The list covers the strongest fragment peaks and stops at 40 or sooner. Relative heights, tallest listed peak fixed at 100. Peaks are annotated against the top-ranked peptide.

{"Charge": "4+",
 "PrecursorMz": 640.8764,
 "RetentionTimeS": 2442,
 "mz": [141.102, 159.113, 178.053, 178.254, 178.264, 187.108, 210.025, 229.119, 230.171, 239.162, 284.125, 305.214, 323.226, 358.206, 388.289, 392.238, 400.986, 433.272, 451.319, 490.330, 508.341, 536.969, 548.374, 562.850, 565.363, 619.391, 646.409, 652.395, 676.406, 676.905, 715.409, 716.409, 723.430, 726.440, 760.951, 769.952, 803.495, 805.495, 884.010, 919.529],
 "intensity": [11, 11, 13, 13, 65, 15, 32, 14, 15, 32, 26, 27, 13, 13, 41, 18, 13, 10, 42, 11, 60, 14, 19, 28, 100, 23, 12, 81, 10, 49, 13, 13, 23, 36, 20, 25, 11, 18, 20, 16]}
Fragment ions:
  451.319 y1 +K[+304.2071]
  508.341 y2 +G
  565.363 y3 +G
  652.395 y4 +S
  723.430 y5 +A
  562.850 b5²⁺
  619.391 b6²⁺ +I
  676.905 b7²⁺ +D
  726.440 b8²⁺ +V
  769.952 b9²⁺ +S
  884.010 b11²⁺ +VE
  919.529 b12²⁺ +A
  490.330 y2-H2O
  760.951 b9-H2O²⁺
  159.113 VS-CO internal
  187.108 VS internal
  229.119 ID internal
  305.214 whole tag
Leading candidate: K[+304.2071]SDGK[+304.2071]IDVSVEAASGGK[+304.2071] (prob. 50%) / [+304.2071]-KSDGK[+304.2071]IDVSVEAASGGK[+304.2071] (prob. 50%)
These differ only in where the modification sits.
Protein match: Dihydrolipoyl dehydrogenase, mitochondrial (Dld, O08749)
Protein's organism: Mus musculus
Precursor neutral mass: 2559.476 Da

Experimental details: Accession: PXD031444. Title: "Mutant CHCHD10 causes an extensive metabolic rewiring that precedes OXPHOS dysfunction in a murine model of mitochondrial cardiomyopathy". The sample comes from Mus musculus. Conditions of this sample: material: heart. Digestion enzyme: trypsin. The measurements used Orbitrap Fusion Lumos as the mass spectrometer and HCD for fragmentation.